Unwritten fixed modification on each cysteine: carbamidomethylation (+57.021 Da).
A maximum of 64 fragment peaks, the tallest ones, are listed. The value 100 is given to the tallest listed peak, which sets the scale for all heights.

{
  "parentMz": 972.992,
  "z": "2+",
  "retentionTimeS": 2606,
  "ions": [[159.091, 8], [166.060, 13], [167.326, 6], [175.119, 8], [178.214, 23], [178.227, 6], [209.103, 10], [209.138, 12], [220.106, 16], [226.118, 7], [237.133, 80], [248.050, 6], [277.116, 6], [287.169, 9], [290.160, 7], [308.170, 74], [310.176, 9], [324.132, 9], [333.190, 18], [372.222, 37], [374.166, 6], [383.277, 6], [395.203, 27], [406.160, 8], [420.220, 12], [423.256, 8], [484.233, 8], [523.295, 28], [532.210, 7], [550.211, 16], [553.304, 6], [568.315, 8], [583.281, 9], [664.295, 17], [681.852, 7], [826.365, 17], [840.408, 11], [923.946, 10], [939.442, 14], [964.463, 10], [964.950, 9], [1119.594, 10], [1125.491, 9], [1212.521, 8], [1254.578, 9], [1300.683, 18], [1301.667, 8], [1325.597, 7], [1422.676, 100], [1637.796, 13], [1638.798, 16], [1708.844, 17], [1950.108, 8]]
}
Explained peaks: y2 at 333.190, y3 at 420.220, y4 at 583.281, y6 at 826.365, y7 at 939.442, y10 at 1254.578, y12 at 1422.676, y14 at 1637.796, y15 at 1708.844, b2 at 237.133, b3 at 308.170, b4 at 395.203, b5 at 523.295, b11 at 1119.594, b13++ at 681.852, b3-H2O at 290.160, a2 at 209.138, precursor-NH3++ at 964.463, HA internal at 209.103, ASK internal at 287.169, PASEV internal at 484.233, Imm-W at 159.091, y14 isotope at 1638.798
Sequence: VHASKPASEVINEYSWK, 0.99
PTMs: none | Molecular formula: C88H133N23O27 | Matched intensity: 62% | Backbone bonds with an ion: 10 of 16 | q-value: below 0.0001 | Neutral mass: 1943.969 Da | Order taken from the database: V1-H2, P6-A7, S8-V10, N12-E13, W16-K17

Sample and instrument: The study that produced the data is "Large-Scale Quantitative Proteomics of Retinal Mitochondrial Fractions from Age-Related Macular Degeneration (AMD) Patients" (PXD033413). The sample comes from Homo sapiens. Sample details: material: retinal pigment epithelium, organelle-enriched fraction; clinical group: no AMD (Minnesota Grading System stage 1). The peptides come from proteins digested with trypsin. Measured on Orbitrap Fusion Lumos.